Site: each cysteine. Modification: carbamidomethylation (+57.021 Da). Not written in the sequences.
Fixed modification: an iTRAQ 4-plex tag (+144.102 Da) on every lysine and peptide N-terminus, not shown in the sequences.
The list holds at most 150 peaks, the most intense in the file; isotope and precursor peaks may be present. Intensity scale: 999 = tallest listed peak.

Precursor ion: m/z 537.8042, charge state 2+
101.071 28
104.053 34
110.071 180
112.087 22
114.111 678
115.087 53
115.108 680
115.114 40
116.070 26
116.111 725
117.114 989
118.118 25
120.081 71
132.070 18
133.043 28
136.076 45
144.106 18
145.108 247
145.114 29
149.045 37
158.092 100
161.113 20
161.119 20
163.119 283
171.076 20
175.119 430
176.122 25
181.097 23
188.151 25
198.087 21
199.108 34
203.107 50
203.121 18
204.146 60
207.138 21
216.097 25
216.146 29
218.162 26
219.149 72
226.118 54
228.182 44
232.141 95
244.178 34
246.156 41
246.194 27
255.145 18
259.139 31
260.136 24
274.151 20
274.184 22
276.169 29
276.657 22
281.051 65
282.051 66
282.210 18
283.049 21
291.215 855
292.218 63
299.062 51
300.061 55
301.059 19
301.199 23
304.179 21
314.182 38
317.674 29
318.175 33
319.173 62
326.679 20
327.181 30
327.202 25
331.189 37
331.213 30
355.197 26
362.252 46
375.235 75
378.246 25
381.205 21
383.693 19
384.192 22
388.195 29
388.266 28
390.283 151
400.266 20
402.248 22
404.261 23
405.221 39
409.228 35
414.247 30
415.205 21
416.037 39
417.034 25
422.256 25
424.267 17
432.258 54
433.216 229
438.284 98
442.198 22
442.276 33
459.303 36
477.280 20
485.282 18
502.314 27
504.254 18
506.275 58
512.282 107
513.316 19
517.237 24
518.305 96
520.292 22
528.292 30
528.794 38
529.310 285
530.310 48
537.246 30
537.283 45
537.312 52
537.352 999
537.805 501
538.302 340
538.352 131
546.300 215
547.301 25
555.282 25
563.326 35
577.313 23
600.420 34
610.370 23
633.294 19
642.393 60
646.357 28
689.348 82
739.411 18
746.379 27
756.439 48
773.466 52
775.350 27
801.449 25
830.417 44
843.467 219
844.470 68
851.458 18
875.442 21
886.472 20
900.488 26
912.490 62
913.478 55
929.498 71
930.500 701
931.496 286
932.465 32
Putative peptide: SSNLPTGVR
Est. probability: 0.99
Alternative assignments: none in contention
PTMs: only the fixed ones | Monoisotopic mass: 1073.5951 Da | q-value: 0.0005 | Protein: F-box/WD repeat-containing protein 10 (Fbxw10, Q5SUS0) | Residues: 850-858 | Species: Mus musculus | Neutral mass: 1073.594 Da | Order not fixed by the main ion series: T6-G7
Peak annotations:
mz,ion
175.12,y1 +R
274.18,y2 +V
432.26,y4 +TG
529.31,y5 +P
642.39,y6 +L
756.44,y7 +N
843.47,y8 +S
232.14,b1 +S
319.17,b2 +S
433.22,b3 +N
546.30,b4 +L
900.49,b8
158.09,y1-NH3
314.18,y3-NH3
414.25,y4-H2O
512.28,y5-NH3
739.41,y7-NH3
415.21,b3-H2O
528.29,b4-H2O
204.15,a1
405.22,a3
518.31,a4
528.79,p-H2O++
537.81,p++
355.20,internal PTGV
112.09,R-NH3 immonium
145.11,whole tag
114.11,reporter ion
115.11,reporter ion
115.11,reporter ion
116.11,reporter ion
117.11,reporter ion
118.12,reporter ion isotope
176.12,y1 isotope
530.31,y5 isotope
538.30,p++ isotope
547.30,b4 isotope
844.47,y8 isotope

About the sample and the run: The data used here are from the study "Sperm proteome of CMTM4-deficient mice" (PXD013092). Organism of origin: Mus musculus. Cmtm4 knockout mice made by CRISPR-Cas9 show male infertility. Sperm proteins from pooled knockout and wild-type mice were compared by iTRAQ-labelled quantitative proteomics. Sample conditions: material: sperm; itraq mix: Cmtm4 knockout and wild type. enzyme=trypsin. Instrument used: Q Exactive.